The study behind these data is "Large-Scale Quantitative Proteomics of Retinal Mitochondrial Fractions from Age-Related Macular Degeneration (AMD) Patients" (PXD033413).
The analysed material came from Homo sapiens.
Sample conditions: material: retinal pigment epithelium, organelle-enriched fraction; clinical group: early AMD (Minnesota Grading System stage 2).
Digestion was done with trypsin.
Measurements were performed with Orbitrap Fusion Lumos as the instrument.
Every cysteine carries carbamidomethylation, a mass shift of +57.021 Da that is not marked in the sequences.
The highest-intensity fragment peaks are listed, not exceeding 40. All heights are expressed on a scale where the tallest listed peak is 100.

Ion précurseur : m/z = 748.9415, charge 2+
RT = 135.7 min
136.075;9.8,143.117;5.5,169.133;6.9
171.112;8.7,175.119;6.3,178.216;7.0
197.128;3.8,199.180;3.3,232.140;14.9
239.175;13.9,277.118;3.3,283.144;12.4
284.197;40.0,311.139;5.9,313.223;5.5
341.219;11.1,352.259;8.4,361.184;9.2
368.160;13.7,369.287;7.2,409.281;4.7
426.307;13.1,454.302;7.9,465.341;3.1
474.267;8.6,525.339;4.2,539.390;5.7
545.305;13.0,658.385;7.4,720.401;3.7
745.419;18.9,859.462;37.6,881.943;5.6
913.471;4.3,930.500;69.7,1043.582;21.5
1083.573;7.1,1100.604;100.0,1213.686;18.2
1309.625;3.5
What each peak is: 1100.60 y11; 930.50 y9; 284.20 b3; 859.46 y8; 1043.58 y10; 745.42 y7; 1213.69 y12; 232.14 y2; 426.31 a5; 545.31 y5; 341.22 int. GLLG; 361.18 y3; 171.11 b2; 474.27 y4; 454.30 b5; 658.39 y6; 1083.57 y11-NH3; 175.12 y1; 143.12 a2; 913.47 y9-NH3
Hits:
#1 LGLLGLANSLAIEGR, probability 99%
Elemental formula: C66H117N19O20
Monoisotopic mass: 1495.8722 Da
Mass error: -2.5 ppm
Intensity explained: 76%
Backbone bonds with an ion: 13 of 14
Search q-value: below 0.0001
Measured neutral mass: 1495.868 Da